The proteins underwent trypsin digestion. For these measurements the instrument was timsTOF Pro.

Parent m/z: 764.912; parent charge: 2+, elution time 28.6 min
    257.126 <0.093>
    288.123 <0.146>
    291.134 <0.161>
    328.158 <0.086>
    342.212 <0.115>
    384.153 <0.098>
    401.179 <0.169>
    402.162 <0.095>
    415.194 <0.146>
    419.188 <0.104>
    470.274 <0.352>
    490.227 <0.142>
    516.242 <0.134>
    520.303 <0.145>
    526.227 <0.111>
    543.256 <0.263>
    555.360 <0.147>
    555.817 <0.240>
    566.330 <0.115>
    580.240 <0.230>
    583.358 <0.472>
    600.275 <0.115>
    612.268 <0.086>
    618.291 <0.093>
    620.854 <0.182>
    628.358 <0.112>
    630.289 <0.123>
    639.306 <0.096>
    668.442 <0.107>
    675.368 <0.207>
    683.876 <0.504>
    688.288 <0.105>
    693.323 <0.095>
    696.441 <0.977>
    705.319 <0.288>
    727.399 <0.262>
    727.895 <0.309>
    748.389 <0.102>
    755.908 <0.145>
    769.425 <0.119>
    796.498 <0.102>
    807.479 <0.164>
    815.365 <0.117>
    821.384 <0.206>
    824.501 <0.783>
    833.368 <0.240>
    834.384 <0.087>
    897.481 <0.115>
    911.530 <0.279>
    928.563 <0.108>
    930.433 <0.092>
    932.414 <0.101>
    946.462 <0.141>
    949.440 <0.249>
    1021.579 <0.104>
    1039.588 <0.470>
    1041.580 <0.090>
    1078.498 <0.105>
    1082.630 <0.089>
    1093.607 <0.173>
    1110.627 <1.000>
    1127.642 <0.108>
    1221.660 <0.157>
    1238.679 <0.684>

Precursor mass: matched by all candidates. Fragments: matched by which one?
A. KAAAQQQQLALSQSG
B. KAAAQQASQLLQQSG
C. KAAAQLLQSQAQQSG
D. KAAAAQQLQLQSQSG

Which one? C, KAAAQLLQSQAQQSG.

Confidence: very strong, 99%
Annotated peaks: b11 at 1110.627 | b7 at 696.441 | b8 at 824.501 | b12 at 1238.679 | b13 2+ at 683.876 | b6 at 583.358 | b10 at 1039.588 | b5 at 470.274 | b14 2+ iso1 at 727.895 | y7 at 705.319 | b9 at 911.530 | b14 2+ at 727.399 | b11 2+ at 555.817 | y8 at 833.368 | b13-NH3 2+ at 675.368 | b11-NH3 at 1093.607 | y4-H2O at 401.179 | b8-NH3 at 807.479 | y3 at 291.134 | b12-NH3 at 1221.660 | a6 at 555.360 | QSQA internal at 415.194 | b10 2+ at 520.303 | precursor-H2O 2+ at 755.908 | y5 at 490.227 | y9 at 946.462 | y8-H2O at 815.365 | b4 at 342.212 | b6-NH3 at 566.330 | y6-H2O at 600.275 | y7-NH3 at 688.288 | y4 at 419.188 | b10-H2O at 1021.579 | y4-NH3 at 402.162 | y6 at 618.291 | QQ internal at 257.126 | a11 at 1082.630